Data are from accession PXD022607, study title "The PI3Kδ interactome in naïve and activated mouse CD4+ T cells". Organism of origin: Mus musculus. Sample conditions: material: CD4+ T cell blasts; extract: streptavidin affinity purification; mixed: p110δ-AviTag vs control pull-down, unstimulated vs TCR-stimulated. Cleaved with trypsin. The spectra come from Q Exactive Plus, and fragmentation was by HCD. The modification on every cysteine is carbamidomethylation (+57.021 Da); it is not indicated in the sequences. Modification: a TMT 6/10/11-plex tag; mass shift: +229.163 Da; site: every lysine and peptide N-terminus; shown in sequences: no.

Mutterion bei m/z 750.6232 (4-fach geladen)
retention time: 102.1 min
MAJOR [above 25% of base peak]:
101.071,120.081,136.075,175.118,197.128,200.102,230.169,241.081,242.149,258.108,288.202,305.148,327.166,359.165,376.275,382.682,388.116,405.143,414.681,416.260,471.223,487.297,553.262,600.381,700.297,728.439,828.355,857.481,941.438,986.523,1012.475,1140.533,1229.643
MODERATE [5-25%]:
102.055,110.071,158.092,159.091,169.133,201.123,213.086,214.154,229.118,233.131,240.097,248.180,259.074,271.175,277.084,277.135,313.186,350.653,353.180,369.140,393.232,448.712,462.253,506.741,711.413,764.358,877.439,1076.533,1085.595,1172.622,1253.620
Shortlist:
1) YCM[+15.9949]QLAQIQEM[+15.9949]IGSVEEQLAQLR, near certain, 99%
Theoretical neutral mass: 2998.4765 Da
Precursor error: -4.3 ppm
Fragment assignments: Imm-Q at 101.07; Imm-E at 102.06; Imm-Y at 136.08; y1-NH3 at 158.09; y1 at 175.12; int(AQ) at 200.10; int(VE-CO) at 201.12; int(QL-CO) at 214.15; int(VE) at 229.12; intact tag at 230.17; int(QE-H2O) at 240.10; int(QL) at 242.15; int(QE) at 258.11; int(EM[+15.9949]-H2O) at 259.07; y2-NH3 at 271.18; int(EM[+15.9949]) at 277.08; y2 at 288.20; int(QLA) at 313.19; b1 at 393.23; int(QEM[+15.9949]) at 405.14; y3 at 416.26; y4 at 487.30; b2 at 553.26; y5 at 600.38; b3 at 700.30; y6-NH3 at 711.41; y6 at 728.44; b4-CH4SO at 764.36; b4 at 828.36; y7 at 857.48; b5-CH4SO at 877.44; b5 at 941.44; y8 at 986.52; b6 at 1012.48; b7-CH4SO at 1076.53; y9 at 1085.60; b7 at 1140.53; y10 at 1172.62; y11 at 1229.64; b8 at 1253.62